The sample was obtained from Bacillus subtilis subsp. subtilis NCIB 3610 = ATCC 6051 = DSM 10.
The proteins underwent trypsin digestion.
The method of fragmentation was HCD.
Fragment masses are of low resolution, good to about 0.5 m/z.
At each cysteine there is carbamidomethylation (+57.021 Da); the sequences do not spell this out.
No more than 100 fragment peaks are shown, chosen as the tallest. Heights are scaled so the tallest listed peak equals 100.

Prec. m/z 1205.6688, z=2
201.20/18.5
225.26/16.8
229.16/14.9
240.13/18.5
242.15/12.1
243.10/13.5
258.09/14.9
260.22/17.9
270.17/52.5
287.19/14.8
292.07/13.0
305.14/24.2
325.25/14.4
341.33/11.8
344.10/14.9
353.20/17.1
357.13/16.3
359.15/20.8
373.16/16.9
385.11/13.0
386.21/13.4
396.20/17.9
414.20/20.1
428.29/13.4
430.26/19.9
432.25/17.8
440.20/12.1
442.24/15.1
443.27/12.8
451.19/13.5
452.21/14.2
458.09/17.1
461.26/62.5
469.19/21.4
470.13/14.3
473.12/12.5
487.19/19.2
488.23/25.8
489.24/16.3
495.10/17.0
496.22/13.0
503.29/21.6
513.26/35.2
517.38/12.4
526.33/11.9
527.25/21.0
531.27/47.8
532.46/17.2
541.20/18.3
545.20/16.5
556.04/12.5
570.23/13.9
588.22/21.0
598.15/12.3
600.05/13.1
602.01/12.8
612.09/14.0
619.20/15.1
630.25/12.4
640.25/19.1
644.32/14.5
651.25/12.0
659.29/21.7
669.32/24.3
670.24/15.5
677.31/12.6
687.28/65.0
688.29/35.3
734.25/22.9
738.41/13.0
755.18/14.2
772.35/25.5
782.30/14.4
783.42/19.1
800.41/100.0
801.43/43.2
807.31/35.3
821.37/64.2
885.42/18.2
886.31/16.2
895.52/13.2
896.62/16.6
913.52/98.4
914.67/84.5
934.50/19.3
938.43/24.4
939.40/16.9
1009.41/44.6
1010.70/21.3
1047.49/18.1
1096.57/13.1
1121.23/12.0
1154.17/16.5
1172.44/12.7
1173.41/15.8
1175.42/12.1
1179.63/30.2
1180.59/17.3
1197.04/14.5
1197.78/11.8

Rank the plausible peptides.
#1 KTTTVGVIIPDISSIFYSELAR - very strong

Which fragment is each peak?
{"359.15": "y3", "414.20": "b4-H2O", "432.25": "b4", "488.23": "y4", "503.29": "a5", "513.26": "b5-H2O", "531.27": "b5", "532.46": "b5 iso1", "570.23": "b6-H2O", "588.22": "b6", "669.32": "b7-H2O", "687.28": "b7", "688.29": "b7 iso1", "738.41": "y6", "783.42": "b8-NH3", "800.41": "b8", "801.43": "b8 iso1", "885.42": "y7", "895.52": "b9-H2O", "913.52": "b9", "1010.70": "b10", "1172.44": "y10"}

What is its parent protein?
Catabolite control protein A (ccpA, P25144), residues 60 to 81.

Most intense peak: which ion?
Identity of m/z 800.41: b8 - the first 8 residues (KTTTVGVI), charge 1+.

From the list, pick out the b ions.
b4, b5, b6, b7, b8, b9 and b10.